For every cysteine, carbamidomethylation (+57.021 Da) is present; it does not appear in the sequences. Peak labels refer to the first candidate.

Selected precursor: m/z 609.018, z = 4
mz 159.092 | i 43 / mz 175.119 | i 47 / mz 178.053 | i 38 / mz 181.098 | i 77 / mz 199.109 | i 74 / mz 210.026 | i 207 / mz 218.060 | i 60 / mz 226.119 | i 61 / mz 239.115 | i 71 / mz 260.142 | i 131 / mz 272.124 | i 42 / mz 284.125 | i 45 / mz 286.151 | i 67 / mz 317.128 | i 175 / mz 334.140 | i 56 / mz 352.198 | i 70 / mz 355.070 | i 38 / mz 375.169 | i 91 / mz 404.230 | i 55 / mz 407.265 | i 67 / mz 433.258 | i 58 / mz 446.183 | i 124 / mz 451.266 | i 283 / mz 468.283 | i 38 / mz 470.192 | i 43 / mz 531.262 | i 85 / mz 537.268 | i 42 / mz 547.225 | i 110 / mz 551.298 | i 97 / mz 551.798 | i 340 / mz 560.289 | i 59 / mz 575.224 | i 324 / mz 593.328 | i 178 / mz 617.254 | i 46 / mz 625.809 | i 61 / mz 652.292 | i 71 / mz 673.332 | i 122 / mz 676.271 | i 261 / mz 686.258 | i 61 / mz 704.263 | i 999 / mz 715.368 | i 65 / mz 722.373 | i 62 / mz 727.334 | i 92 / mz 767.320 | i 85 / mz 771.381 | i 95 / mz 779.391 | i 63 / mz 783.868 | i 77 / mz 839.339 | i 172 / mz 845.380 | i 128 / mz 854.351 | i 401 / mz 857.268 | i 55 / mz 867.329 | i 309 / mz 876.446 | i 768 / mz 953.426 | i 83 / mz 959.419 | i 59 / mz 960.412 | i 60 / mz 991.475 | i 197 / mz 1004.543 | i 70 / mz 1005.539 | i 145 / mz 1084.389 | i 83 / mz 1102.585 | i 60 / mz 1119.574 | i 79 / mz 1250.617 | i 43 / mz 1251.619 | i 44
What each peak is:
407.265 → y(3)
593.328 → y(5)
722.373 → y(6)
779.391 → y(7)
876.446 → y(8)
991.475 → y(9)
1119.574 → y(10)
560.289 → y(10)²⁺
1250.617 → y(11)
625.809 → y(11)²⁺
783.868 → y(14)²⁺
286.151 → b(2)
446.183 → b(3)
575.224 → b(4)
704.263 → b(5)
867.329 → b(6)
1084.389 → b(8)
676.271 → b(17)³⁺
260.142 → y(4)-NH3²⁺
686.258 → b(5)-H2O
839.339 → a(6)
218.060 → int(CG)
284.125 → int(PGE)
317.128 → int(CGV)
334.140 → int(GEF)
375.169 → int(MKD)
470.192 → int(PGEGE)
617.254 → int(PGEGEF)
1251.619 → y(11)+i
Best candidate: RECEEYCGVMKDPGEGEFLK, secure
PTMs: only the fixed ones | Calculated monoisotopic mass: 2432.0447 Da | Matched intensity: 58% | Bond coverage: 14 of 19 | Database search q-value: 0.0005 | Protein: Protein AMBP (LOC100136563, A0A1S3LTS1) | Neutral mass: 2432.043 Da

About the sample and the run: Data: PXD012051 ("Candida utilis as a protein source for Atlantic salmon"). Sampled organism(s): Salmo salar. Sample details: material: blood plasma. The enzyme used for digestion was trypsin. Recorded on Q Exactive.